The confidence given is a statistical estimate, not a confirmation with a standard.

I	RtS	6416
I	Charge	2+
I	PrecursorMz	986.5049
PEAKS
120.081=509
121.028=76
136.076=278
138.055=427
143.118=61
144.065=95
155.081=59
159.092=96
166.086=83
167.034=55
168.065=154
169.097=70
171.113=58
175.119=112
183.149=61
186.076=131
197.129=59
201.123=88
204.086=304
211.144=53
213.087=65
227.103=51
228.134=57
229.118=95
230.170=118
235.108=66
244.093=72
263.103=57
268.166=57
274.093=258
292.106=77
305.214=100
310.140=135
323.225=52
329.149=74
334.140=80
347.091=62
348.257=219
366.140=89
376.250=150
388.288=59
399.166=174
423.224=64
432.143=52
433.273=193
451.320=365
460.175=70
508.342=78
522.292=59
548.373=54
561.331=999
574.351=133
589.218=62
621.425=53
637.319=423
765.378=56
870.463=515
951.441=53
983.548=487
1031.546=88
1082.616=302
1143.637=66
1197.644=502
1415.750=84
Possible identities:
1. [TMTpro]-QQPPDLVDFAVEYF	0.99
PTMs: a TMTpro tag on the N-terminus
Error: +0.1 ppm
Intensity explained: 55%
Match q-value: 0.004
Source protein: cAMP-dependent protein kinase type II-alpha regulatory subunit (Prkar2a, P12368)
Position in protein: 24-37
Protein's organism: Rattus norvegicus
Cleavage: one end was not made by the enzyme
Order not fixed by the main ion series: P3-D5, F9-A10, V11-E12
What each peak is:
imm F 120.081
imm Y 136.076
internal AV-CO 143.118
y1 166.086
internal AV 171.113
internal DL-CO 201.123
internal PD 213.087
internal DL 229.118
internal DF-CO 235.108
internal DF 263.103
whole tag 305.214
internal PPD 310.140
y2 329.149
internal DFA 334.140
internal PPDL 423.224
b1 433.273
internal PPDLV 522.292
b2 561.331
internal PPDLVD 637.319
b5 870.463
b6 983.548
b7 1082.616
b8 1197.644
b10 1415.750

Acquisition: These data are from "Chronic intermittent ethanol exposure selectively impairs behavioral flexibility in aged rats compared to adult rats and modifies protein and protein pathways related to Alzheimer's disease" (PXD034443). The sample material stems from Rattus norvegicus. Sample details: material: hippocampus; time: young adult (8 weeks old at start); tmt mix: ethanol gavage and water gavage rats; fraction: 18. The protein sample was treated with trypsin for digestion. Instrument = Q Exactive HF.